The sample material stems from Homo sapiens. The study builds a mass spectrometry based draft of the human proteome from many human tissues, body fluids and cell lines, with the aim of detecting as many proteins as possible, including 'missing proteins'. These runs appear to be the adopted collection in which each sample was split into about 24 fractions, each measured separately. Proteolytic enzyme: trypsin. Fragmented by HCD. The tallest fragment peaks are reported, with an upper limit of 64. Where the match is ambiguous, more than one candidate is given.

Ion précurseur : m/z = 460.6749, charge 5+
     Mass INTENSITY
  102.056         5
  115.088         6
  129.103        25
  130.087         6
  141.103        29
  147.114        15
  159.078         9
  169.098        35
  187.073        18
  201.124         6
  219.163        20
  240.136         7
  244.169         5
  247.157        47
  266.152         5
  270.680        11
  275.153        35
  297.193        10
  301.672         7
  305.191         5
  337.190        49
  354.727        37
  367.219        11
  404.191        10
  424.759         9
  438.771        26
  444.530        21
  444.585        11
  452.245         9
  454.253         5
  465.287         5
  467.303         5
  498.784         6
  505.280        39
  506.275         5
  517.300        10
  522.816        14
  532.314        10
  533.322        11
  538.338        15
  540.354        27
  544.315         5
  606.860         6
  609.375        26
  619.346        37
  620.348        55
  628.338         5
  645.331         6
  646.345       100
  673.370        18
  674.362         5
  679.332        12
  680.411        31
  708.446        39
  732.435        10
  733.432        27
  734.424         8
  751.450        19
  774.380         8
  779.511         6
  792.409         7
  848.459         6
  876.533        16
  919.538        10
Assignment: KPVAAAAAAPAPAPAPAPAPAPAKPK (very high, 99%)
Modifications: none | Precursor error: +7.3 ppm | Bonds covered: 14 of 25 | Organism: Homo sapiens | Residues the ladder does not order: K1-A5, P12-A13, P14-A15, P16-A17, P18-A19, P20-A21, P22-K24
Peaks accounted for:
129.103 y1-H2O+
130.087 y1-NH3+
147.114 y1+
240.136 int. AAP
244.169 y2+
266.152 int. PAP
270.680 y5++
297.193 int. PAK
305.191 b7++
337.190 int. APAP
354.727 y7++
367.219 b9-H2O++
424.759 b10++
438.771 y9++
465.287 int. PAPAK
467.303 b5+
505.280 int. PAPAPA
522.816 y11++
538.338 b6+
540.354 y5+
544.315 b13++
606.860 y13++
609.375 b7+
680.411 b8+
708.446 y7+
733.432 b9-H2O+
734.424 b9-NH3+
751.450 b9+
876.533 y9+
919.538 b11+